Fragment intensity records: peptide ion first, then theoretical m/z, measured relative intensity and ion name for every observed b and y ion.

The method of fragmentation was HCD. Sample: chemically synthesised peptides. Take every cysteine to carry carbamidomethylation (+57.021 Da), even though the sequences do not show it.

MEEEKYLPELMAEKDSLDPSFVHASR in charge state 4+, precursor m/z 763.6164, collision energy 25
```text
450.74 [100] [y(8)²⁺]
1076.49 [27] [b(18)²⁺]
470.25 [17] [y(4)]
710.35 [9] [y(19)³⁺]
569.32 [7] [y(5)]
235.63 [7] [y(4)²⁺]
333.19 [6] [y(3)]
923.42 [5] [b(7)]
358.70 [5] [y(6)²⁺]
716.38 [5] [y(6)]
900.47 [5] [y(8)]
261.09 [5] [b(2)]
631.80 [5] [b(10)²⁺]
665.82 [5] [y(12)²⁺]
829.91 [4] [y(15)²⁺]
285.16 [4] [y(5)²⁺]
729.87 [4] [y(13)²⁺]
803.42 [4] [y(7)]
895.43 [3] [y(16)²⁺]
519.18 [3] [b(4)]
508.25 [3] [y(9)²⁺]
634.98 [3] [y(17)³⁺]
486.92 [3] [y(13)³⁺]
931.13 [3] [y(24)³⁺]
802.40 [3] [y(21)³⁺]
794.39 [3] [y(14)²⁺]
390.13 [2] [b(3)]
748.04 [2] [y(20)³⁺]
810.33 [2] [b(6)]
1149.51 [2] [b(9)]
575.26 [2] [b(9)²⁺]
262.15 [2] [y(2)]
597.29 [2] [y(16)³⁺]
845.10 [2] [y(22)³⁺]
1168.54 [2] [b(20)²⁺]
1242.07 [2] [b(21)²⁺]
1065.02 [2] [y(19)²⁺]
608.31 [2] [y(11)²⁺]
553.61 [2] [y(15)³⁺]
647.27 [1] [b(5)]
718.00 [1] [b(18)³⁺]
732.84 [1] [b(12)²⁺]
1262.60 [1] [b(10)]
907.09 [1] [b(23)³⁺]
1018.98 [1] [b(17)²⁺]
918.92 [1] [b(15)²⁺]
402.21 [1] [y(7)²⁺]
750.35 [1] [b(19)³⁺]
951.97 [1] [y(17)²⁺]
888.11 [1] [y(23)³⁺]
1291.61 [1] [b(22)²⁺]
175.12 [1] [y(1)]
529.93 [1] [y(14)³⁺]
1393.64 [1] [b(11)]
1015.50 [1] [y(9)]
962.44 [1] [b(16)²⁺]
779.36 [1] [b(20)³⁺]
974.14 [1] [y(25)³⁺]
1020.47 [1] [b(8)]
861.41 [1] [b(22)³⁺]
861.41 [1] [b(14)²⁺]
1016.49 [1] [y(18)²⁺]
564.79 [1] [y(10)²⁺]
1593.72 [1] [b(13)]
462.21 [1] [b(7)²⁺]
930.77 [1] [b(24)³⁺]
1464.67 [1] [b(12)]
678.00 [1] [y(18)³⁺]
510.74 [1] [b(8)²⁺]
```

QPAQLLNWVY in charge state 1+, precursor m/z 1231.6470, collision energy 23
```text
1050.57 [100] [b(9)]
951.50 [43] [b(8)]
651.38 [36] [b(6)]
765.43 [32] [b(7)]
538.30 [19] [b(5)]
```

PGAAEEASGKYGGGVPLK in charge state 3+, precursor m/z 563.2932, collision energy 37
```text
357.25 [100] [y(3)]
155.08 [53] [b(2)]
147.11 [52] [y(1)]
226.12 [41] [b(3)]
790.45 [28] [y(8)]
627.38 [27] [y(7)]
297.16 [20] [b(4)]
260.20 [18] [y(2)]
426.20 [16] [b(5)]
555.24 [12] [b(6)]
1133.63 [11] [y(12)]
1062.59 [10] [y(11)]
626.28 [8] [b(7)]
696.36 [6] [y(14)²⁺]
570.36 [6] [y(6)]
```